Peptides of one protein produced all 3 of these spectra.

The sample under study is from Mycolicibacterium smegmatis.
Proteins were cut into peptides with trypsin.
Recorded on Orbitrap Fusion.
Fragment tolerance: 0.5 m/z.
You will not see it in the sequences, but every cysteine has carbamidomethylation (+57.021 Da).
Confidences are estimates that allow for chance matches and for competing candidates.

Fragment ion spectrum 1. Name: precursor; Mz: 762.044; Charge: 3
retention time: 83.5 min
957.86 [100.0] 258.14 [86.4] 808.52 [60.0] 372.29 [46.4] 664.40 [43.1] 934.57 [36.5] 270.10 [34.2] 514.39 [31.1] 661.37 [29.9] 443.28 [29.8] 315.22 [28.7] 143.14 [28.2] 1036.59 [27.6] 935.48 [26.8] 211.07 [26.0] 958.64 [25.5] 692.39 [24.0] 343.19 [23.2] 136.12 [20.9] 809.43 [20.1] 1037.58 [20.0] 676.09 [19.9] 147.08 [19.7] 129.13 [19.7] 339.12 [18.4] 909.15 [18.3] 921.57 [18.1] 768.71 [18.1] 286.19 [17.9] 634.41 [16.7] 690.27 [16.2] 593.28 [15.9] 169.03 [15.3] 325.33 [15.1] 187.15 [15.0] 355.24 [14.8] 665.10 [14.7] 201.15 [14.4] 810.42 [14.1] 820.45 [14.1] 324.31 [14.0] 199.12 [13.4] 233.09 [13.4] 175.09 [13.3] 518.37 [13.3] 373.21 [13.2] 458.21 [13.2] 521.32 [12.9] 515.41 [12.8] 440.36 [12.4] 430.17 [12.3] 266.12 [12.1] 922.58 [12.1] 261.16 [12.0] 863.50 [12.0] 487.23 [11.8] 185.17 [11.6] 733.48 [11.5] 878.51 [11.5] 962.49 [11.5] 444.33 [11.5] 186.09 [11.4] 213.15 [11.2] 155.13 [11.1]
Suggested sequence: DGLVAHVGANPGDCIFFAAGPAK - firm
Interpreted peaks:
129.13	y1-H2O
147.08	y1
201.15	y2-NH3
258.14	a3
286.19	b3
315.22	y3
355.24	y4-NH3
372.29	y4
373.21	y4 isotope
443.28	y5
444.33	y5 isotope
514.39	y6
515.41	y6 isotope
593.28	b6
661.37	y7
664.40	a7
676.09	y13++
692.39	b7
768.71	y15++
808.52	y8
809.43	y8 isotope
820.45	b9
921.57	y9
922.58	y9 isotope
934.57	b10
935.48	b10 isotope

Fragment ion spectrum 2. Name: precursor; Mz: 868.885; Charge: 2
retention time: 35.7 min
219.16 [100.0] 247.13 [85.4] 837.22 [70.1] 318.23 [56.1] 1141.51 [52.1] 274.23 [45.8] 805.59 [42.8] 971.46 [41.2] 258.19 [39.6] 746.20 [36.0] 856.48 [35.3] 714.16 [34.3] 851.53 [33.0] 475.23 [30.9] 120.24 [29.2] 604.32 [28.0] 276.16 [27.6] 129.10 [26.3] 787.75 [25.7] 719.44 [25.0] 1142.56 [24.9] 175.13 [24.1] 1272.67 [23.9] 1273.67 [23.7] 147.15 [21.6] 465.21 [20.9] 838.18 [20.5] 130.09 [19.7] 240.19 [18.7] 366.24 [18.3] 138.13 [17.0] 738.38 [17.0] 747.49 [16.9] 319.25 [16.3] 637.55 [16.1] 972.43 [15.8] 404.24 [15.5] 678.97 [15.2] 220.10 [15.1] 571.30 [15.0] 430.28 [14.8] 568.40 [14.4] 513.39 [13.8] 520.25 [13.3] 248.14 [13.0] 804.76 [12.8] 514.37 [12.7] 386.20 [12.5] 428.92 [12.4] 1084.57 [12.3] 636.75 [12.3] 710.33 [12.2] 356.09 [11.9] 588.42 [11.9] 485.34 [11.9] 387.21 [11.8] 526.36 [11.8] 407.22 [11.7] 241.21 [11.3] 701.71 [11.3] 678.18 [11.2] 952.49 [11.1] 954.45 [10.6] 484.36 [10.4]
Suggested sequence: VFAM[Oxidation]MGIDHDEAQEK - firm
Interpreted peaks:
120.24	imm F
129.10	y1-H2O
147.15	y1
219.16	a2
247.13	b2
258.19	y2-H2O
276.16	y2
318.23	b3
386.20	y3-H2O
404.24	y3
428.92	y7++
465.21	b4
475.23	y4
568.40	a5
571.30	y10++
604.32	y5
636.75	y11++
710.33	y12++
719.44	y6
738.38	a7
746.20	y13++
856.48	y7
954.45	y8-NH3
971.46	y8
972.43	y8 isotope
1084.57	y9
1141.51	y10
1142.56	y10 isotope
1272.67	y11
1273.67	y11 isotope

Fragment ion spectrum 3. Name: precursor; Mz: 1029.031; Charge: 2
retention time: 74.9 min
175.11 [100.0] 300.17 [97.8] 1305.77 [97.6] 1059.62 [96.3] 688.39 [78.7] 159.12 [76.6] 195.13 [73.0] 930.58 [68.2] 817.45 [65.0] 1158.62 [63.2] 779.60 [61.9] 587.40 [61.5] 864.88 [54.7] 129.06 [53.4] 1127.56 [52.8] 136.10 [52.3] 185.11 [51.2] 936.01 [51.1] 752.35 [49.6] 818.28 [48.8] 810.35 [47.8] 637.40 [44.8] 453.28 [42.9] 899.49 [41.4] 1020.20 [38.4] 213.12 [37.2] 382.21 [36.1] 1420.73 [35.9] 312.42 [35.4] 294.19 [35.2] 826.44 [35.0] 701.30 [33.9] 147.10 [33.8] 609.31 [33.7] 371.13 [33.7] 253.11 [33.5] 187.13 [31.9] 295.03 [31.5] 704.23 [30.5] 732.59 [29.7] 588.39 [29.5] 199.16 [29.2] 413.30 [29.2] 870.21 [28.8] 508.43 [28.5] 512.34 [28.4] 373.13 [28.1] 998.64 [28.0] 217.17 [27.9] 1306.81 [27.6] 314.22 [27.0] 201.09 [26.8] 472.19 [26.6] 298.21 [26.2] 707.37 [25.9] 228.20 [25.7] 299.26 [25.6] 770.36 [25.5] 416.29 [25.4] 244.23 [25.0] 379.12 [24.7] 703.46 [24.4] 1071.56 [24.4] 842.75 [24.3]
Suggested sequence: SVLAEHDFVEIETPTLTR - firm
Interpreted peaks:
159.12	a2
175.11	y1
187.13	b2
300.17	b3
371.13	b4
472.19	a5 or y4-H2O
587.40	y5
588.39	y5 isotope
609.31	a6
637.40	b6
688.39	y6
752.35	b7
779.60	y13++
817.45	y7
899.49	b8
930.58	y8
936.01	y16++
998.64	b9
1020.20	precursor-H2O++
1059.62	y9
1127.56	b10
1158.62	y10
1305.77	y11
1306.81	y11 isotope
1420.73	y12

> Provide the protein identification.
Aspartate--tRNA(Asp/Asn) ligase (aspS, A0QWN3).

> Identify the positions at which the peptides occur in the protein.
SVLAEHDFVEIETPTLTR (149-166), DGLVAHVGANPGDCIFFAAGPAK (367-389), VFAMMGIDHDEAQEK (499-513).

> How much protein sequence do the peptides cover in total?
56 of 598 residues covered (9%).